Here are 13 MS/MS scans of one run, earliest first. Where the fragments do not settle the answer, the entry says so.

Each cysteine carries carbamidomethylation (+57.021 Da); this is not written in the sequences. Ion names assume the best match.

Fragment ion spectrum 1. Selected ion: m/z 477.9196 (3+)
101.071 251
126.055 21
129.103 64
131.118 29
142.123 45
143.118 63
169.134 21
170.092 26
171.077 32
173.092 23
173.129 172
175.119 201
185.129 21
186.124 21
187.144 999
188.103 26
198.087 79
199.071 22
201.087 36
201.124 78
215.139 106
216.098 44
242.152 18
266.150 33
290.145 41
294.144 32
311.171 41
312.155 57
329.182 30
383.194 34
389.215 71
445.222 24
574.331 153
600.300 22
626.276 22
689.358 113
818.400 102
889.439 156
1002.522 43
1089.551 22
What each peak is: 175.119 = y1 +R, 290.145 = y2 +D, 389.215 = y3 +V, 574.331 = y5 +GK, 689.358 = y6 +D, 818.400 = y7 +E, 889.439 = y8 +A, 445.222 = y8^2, 1002.522 = y9 +L, 1089.551 = y10 +S, 215.139 = b2 +TL, 600.300 = y11-H2O^2, 187.144 = a2, 173.092 = int AE-CO, 173.129 = int SL-CO, 185.129 = int LA, 186.124 = int GK, 188.103 = int QS-CO, 198.087 = int QS-H2O, 201.087 = int AE, 201.124 = int SL, 216.098 = int QS, 242.152 = int LQ, 311.171 = int LQS-H2O, 329.182 = int LQS, 101.071 = immonium Q
Proposed peptides: {"TLQSLAEDGKVDR": "99%"}

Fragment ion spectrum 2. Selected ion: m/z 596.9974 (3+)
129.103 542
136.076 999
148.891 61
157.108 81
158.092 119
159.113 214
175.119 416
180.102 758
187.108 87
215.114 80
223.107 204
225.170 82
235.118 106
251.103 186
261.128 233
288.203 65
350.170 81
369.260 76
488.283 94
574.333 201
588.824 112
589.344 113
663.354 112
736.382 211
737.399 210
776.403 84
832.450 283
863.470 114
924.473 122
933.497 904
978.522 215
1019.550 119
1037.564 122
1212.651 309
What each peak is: 175.119 = y1 +R, 574.333 = y5, 737.399 = y6 +Y, 1212.651 = y11, 187.108 = b2 +VS, 350.170 = b3 +Y, 157.108 = y1-H2O, 158.092 = y1-NH3, 159.113 = a2, 136.076 = immonium Y
Proposed peptides: {"VSYVKPHGALYNTIAR": "90%"}

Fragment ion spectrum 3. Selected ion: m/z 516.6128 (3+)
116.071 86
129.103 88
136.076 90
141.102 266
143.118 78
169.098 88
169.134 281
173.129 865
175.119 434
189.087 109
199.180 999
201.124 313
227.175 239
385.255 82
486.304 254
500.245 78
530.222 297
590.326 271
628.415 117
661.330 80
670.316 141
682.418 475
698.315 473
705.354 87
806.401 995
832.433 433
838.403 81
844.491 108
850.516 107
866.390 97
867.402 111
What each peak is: 175.119 = y1 +R, 385.255 = y3 +PL, 486.304 = y4 +T, 682.418 = y6 +PV, 850.516 = y8 +PA, 530.222 = b4, 698.315 = b6 +PA, 866.390 = b8 +PA, 670.316 = a6, 838.403 = a8
Proposed peptides: {"DREEPAPAPVTPLR": "90%"}

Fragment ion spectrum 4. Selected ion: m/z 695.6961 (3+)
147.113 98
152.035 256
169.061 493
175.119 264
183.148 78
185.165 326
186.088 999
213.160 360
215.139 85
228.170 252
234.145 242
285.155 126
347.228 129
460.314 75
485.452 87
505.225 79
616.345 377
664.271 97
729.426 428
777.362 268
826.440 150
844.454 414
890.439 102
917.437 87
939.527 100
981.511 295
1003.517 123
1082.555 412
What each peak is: 175.119 = y1 +R, 616.345 = y6, 729.426 = y7 +L, 844.454 = y8 +D, 981.511 = y9 +H, 1082.555 = y10 +T, 664.271 = b6, 777.362 = b7 +L, 890.439 = b8 +L, 1003.517 = b9 +I, 826.440 = y8-H2O, 939.527 = b9-CH4SO, 215.139 = int IT
Proposed peptides: {"DRGTSM[Oxidation]LLITHDLGLAAER": "99%"}

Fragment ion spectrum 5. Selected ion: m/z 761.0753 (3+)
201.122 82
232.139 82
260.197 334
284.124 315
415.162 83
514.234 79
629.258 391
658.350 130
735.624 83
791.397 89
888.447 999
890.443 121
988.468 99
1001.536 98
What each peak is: 260.197 = y2 +LK, 791.397 = y7, 888.447 = y8 +P, 1001.536 = y9 +L, 201.122 = int VT, 284.124 = int PGE, 415.162 = int PGEM, 514.234 = int PGEMV, 629.258 = int PGEMVD
Proposed peptides: {"KVTVVDHADTTLLPGEMVDLK": "60%"}

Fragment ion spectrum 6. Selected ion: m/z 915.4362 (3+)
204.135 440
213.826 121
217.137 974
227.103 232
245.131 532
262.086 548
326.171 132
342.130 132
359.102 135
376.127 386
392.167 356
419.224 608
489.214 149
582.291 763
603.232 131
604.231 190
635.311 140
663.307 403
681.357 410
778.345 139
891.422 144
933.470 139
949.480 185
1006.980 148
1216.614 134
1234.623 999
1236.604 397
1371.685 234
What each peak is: 204.135 = y2 +GK, 419.224 = y5 +GGT, 582.291 = y6 +Y, 681.357 = y7 +V, 1234.623 = y12, 1371.685 = y13 +H, 245.131 = b2 +ML, 392.167 = b3 +M[Oxidation], 1216.614 = y12-H2O, 603.232 = b5-NH3, 217.137 = a2, 227.103 = int PE, 262.086 = int M[Oxidation]N, 326.171 = int LDP, 342.130 = int DPE, 376.127 = int M[Oxidation]NN, 489.214 = int LM[Oxidation]NN, 663.307 = int PEVAEH
Proposed peptides: {"MLM[Oxidation]NNLDPEVAEHPEDLVVYGGTGK": "90%"}

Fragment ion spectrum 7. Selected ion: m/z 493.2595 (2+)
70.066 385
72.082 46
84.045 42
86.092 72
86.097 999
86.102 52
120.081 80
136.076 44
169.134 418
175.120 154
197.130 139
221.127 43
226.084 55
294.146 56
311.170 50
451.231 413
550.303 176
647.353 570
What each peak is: 175.120 = y1 +R, 451.231 = y3 +FE, 550.303 = y4 +V, 647.353 = y5 +P, 226.084 = b2 +[Gln->pyro-Glu]-QN, 84.045 = a1, 311.170 = a3, 169.134 = int PV-CO, 197.130 = int PV, 70.066 = immonium P, 72.082 = immonium V, 86.097 = immonium L/I, 120.081 = immonium F
Proposed peptides: {"[Gln->pyro-Glu]-QNIPVFER": "99%"}

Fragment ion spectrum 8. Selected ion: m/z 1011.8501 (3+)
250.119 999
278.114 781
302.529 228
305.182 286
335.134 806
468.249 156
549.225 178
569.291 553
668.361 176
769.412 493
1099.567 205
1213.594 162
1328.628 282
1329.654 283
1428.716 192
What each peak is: 305.182 = y3 +TGK, 468.249 = y4 +Y, 569.291 = y5 +T, 668.361 = y6 +V, 769.412 = y7 +T, 1099.567 = y11, 1213.594 = y12 +N, 1328.628 = y13 +D, 278.114 = b2 +NY, 335.134 = b3 +G, 549.225 = b5 +VD, 250.119 = a2
Proposed peptides: {"NYGVDILTSTKVESVVDNGSSVTVTYTGK": "90%"}

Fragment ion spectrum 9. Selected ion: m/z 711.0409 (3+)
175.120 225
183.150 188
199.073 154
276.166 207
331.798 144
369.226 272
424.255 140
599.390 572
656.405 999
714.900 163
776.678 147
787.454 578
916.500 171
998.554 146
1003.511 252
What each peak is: 175.120 = y1 +R, 276.166 = y2 +T, 599.390 = y5 +PLI, 656.405 = y6 +G, 787.454 = y7 +M, 916.500 = y8 +E, 1003.511 = y9 +S, 424.255 = b5-H2O
Proposed peptides: {"IGGLTIGAGTDTASEMGPLITR": "90%"}

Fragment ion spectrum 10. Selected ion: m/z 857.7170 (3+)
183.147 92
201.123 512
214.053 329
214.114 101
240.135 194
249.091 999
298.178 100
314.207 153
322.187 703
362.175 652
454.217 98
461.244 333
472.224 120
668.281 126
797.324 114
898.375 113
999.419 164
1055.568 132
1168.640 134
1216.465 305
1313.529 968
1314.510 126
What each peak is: 322.187 = y2 +FR, 668.281 = y5 +ACD, 797.324 = y6 +E, 898.375 = y7 +T, 999.419 = y8 +T, 1216.465 = y10 +GC, 1313.529 = y11 +P, 201.123 = b2 +TV, 314.207 = b3 +L, 240.135 = int PAA, 472.224 = int PAAMT
Proposed peptides: {"TVLYFYPAAMTPGCTTEACDFR": "90%"}

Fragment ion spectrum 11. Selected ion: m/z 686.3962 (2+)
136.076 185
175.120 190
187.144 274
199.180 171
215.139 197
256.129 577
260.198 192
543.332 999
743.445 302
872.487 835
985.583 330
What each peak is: 260.198 = y2 +LK, 543.332 = y4 +PW, 743.445 = y6 +SL, 872.487 = y7 +E, 985.583 = y8 +I, 256.129 = b3-H2O, 187.144 = int TL-CO, 215.139 = int TL
Proposed peptides: {"ATTLIESLPWLK": "90%"}

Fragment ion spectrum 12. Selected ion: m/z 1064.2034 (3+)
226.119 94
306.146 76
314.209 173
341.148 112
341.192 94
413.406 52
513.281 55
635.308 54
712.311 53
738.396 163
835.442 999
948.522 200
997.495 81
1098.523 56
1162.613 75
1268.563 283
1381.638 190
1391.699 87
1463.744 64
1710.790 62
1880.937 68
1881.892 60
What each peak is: 341.192 = y3 +HGK, 513.281 = y5 +AT, 738.396 = y7 +PQ, 835.442 = y8 +P, 948.522 = y9 +L, 1162.613 = y11 +VD, 1391.699 = y13 +ND, 1880.937 = y18, 997.495 = y19^2 +I, 314.209 = b3 +VIT, 226.119 = int PQ, 341.148 = int PQD
Proposed peptides: {"VITPQDSVEDLIAFAEANDVDLPPQATHGK": "90%"}
Likely also present: YAALTDILGAEDALGDMDFK, 2+, precursor 1065.01. Ions: 306.146 = b3, 635.308 = b6, 1381.638 = y13, 1710.790 = y16

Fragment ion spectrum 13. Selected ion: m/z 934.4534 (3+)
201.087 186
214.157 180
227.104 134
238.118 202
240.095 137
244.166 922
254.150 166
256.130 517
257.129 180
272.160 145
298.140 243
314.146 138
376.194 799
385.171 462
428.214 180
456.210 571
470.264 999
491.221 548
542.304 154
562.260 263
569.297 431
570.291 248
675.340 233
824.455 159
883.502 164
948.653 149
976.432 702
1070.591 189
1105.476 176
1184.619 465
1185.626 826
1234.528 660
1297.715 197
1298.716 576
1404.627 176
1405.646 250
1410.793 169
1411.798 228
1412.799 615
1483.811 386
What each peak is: 376.194 = y4, 491.221 = y5 +D, 562.260 = y6 +A, 675.340 = y7 +L, 976.432 = y10 +GED, 1105.476 = y11 +E, 1234.528 = y12 +E, 1404.627 = y14 +GI, 272.160 = b3 +GLT, 254.150 = b3-H2O, 824.455 = b8-H2O, 244.166 = a3, 314.146 = int QQG, 428.214 = int EAVQ
Proposed peptides: {"GLTLEQTVEAVQQGIEEGEDLADGSGR": "90%"}
Likely also present: SPAEALLDSVLDALPEPK, 2+, precursor 933.00. Ions: 256.130 = b3, 385.171 = b4, 456.210 = b5, 470.264 = y4, 569.297 = b6

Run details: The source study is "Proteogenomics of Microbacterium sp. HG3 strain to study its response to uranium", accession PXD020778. Sample organism: Microbacterium sp. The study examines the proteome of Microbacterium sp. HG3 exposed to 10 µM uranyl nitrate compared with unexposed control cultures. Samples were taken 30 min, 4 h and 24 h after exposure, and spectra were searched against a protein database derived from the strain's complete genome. Conditions of this sample: strain: HG3. enzyme=trypsin. Measurements were performed with Q Exactive HF as the instrument.